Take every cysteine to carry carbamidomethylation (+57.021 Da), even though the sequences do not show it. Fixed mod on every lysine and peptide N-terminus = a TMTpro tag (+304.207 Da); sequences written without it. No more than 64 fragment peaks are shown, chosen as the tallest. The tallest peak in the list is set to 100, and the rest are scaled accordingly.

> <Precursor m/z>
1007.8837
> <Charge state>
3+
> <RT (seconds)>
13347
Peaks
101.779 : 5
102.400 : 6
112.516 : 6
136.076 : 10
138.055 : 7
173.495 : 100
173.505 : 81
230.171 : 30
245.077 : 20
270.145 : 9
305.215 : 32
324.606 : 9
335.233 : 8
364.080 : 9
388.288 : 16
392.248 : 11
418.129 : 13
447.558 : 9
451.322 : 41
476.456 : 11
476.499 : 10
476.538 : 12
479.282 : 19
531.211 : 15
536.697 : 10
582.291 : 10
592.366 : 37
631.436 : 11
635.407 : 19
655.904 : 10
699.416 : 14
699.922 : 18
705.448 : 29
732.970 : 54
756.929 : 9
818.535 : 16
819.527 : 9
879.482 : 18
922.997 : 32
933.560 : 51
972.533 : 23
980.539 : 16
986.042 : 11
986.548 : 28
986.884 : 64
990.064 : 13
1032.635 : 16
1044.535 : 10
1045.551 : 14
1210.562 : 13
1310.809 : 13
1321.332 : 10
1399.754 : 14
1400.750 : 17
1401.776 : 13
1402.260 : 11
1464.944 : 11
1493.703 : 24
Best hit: SSILLDVKPWDDETDM[Oxidation]TK
Assignment confidence: 99%
Close rivals: none
Mods: oxidation on M16
Calculated mass: 3020.6198 Da
Bond coverage: 11 of 17
Order not fixed by the main ion series: P9-D12, E13-D15, M16-T17
Ion assignments:
ion	m/z
whole tag	305.215
b1	392.248
y1	451.322
b2	479.282
b3	592.366
y3-CH4SO	635.407
y3	699.416
b4	705.448
b8^2	732.970
b5	818.535
b6	933.560
parent-CH4SO^3	986.548
parent-CH4SO^3 M+1	986.884
b7	1032.635
y6	1044.535
b8	1464.944

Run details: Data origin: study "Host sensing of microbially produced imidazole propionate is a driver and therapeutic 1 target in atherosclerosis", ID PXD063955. In terms of species, the sample is from Mus musculus. Protein cleavage by trypsin. Tandem mass spectra were obtained on Orbitrap Fusion by means of HCD fragmentation.